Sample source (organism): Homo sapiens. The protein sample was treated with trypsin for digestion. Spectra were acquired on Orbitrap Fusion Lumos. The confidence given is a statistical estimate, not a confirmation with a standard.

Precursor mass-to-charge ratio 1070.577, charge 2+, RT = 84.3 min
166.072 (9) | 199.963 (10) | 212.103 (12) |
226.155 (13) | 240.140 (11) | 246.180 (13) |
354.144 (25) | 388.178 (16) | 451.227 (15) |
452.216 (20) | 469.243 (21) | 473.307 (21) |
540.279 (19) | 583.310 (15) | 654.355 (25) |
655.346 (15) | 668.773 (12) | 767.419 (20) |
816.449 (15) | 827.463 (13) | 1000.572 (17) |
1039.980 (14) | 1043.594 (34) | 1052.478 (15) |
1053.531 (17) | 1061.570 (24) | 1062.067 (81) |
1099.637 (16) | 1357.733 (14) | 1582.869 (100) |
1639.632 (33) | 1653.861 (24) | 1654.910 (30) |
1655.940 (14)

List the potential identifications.
  QTASVAPKEEVAILDDNLVK [firm, 99%]

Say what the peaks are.
246.180 y2
473.307 y4
816.449 y7
1000.572 y9
1099.637 y10
1357.733 y12
1582.869 y14
827.463 y15++
388.178 b4
655.346 b7
212.103 b2-H2O
469.243 b5-H2O
540.279 b6-H2O
654.355 b13-NH3++
1061.570 precursor-H2O++
1062.067 precursor-NH3++
226.155 int(PK)
583.310 int(PKEEV)

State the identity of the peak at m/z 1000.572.
At m/z 1000.572 the ion is y9, which denotes the last 9 residues (AILDDNLVK), charge 1+.

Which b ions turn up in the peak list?
b4 and b7.

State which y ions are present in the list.
y2, y4, y7, y9, y10, y12, y14 and y15.

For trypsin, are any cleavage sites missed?
The count is 1, after K8.